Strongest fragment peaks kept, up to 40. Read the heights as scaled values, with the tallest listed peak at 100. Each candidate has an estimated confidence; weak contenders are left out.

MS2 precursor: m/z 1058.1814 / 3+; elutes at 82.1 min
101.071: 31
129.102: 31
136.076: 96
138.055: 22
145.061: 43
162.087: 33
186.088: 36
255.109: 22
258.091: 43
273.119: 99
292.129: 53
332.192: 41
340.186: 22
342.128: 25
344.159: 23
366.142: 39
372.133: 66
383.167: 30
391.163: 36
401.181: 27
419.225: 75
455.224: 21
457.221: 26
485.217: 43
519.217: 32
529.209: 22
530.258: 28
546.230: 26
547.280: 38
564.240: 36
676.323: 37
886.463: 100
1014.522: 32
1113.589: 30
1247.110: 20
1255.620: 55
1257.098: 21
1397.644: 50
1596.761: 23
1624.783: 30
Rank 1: SGQAGYVPC(+57.02)NILAEARQEDVGAPLEQSGQK [0.90]
Calculated monoisotopic mass: 3171.5255 Da
Precursor mass error: -1.0 ppm
Share of listed intensity explained: 78%
Bond coverage: 13 of 29
Source protein: Epidermal growth factor receptor kinase substrate 8-like protein 2 (Eps8l2, Q99K30)
Protein positions: 538-567
Organism: Mus musculus
Residues the ladder does not order: S1-G2, P8-D19, G21-A22, P23-L24, G28-K30
Matched peaks:
* 886.46 = y8
* 273.12 = b3
* 136.08 = Y immonium
* 419.23 = y4
* 372.13 = int PC(+57.02)N
* 1255.62 = y23++
* 292.13 = int AGY
* 485.22 = int PC(+57.02)NI
* 145.06 = b2
* 258.09 = int PC(+57.02)
* 332.19 = y3
* 547.28 = y5
* 676.32 = y6
* 564.24 = b6
* 186.09 = int GQ
* 1014.52 = y10
* 129.10 = y1-H2O
* 101.07 = Q immonium
* 1113.59 = y11
* 383.17 = b5-H2O
* 1624.78 = y15-NH3
* 530.26 = y5-NH3
* 401.18 = b5
* 546.23 = b6-H2O
* 344.16 = b4
* 255.11 = b3-H2O
* 340.19 = int PLE
* 1247.11 = y23-NH3++

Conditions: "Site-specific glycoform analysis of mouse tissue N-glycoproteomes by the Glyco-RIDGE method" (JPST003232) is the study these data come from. organism=Mus musculus. Sample details: material: stomach. The proteins had been digested by trypsin. MS/MS acquired on LTQ Orbitrap Velos.